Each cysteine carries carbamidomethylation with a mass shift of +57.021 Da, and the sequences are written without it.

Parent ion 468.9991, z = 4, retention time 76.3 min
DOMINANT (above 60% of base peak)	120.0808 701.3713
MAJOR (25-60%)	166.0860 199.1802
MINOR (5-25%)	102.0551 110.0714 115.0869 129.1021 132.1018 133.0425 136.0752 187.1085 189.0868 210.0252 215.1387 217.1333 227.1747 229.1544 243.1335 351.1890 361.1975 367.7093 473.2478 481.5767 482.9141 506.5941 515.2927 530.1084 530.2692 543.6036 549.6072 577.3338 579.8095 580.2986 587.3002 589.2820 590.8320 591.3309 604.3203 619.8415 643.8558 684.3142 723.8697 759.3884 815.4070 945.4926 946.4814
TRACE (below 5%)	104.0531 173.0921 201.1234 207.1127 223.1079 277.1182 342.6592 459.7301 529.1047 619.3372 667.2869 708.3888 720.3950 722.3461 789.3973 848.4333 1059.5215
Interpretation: LLEACKVNPFPKDRW (confidence 99%)
Modifications: only the fixed ones
Theoretical neutral mass: 1871.9716 Da
Error: -2.3 ppm
Share of listed intensity explained: 56%
Bonds covered: 12 of 14
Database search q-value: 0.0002
Source protein: Glutaminase kidney isoform, mitochondrial (GLS, O94925)
Position in protein: 605-619
Neutral mass: 1871.967 Da
Residues the ladder does not order: K12-D13, R14-W15
Peak assignments: 102.06 is Imm-E | 120.08 is Imm-F | 133.04 is Imm-C(cam) | 199.18 is a2 | 215.14 is LE-CO internal | 227.17 is b2 | 243.13 is LE internal | 351.19 is y5++ | 361.20 is y2 | 473.25 is y7++ | 482.91 is y11+++ | 506.59 is y12+++ | 530.27 is y8++ | 549.61 is y13+++ | 579.81 is y9++ | 587.30 is y14+++ | 604.32 is y4 | 643.86 is y10++ | 701.37 is y5 | 723.87 is y11++ | 759.39 is y12++ | 815.41 is y13-NH3++ | 848.43 is y6 | 945.49 is y7 | 1059.52 is y8

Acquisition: Species sampled: Homo sapiens. Digestion protease: chymotrypsin. Tandem mass spectra were obtained on Q Exactive Plus by means of HCD fragmentation.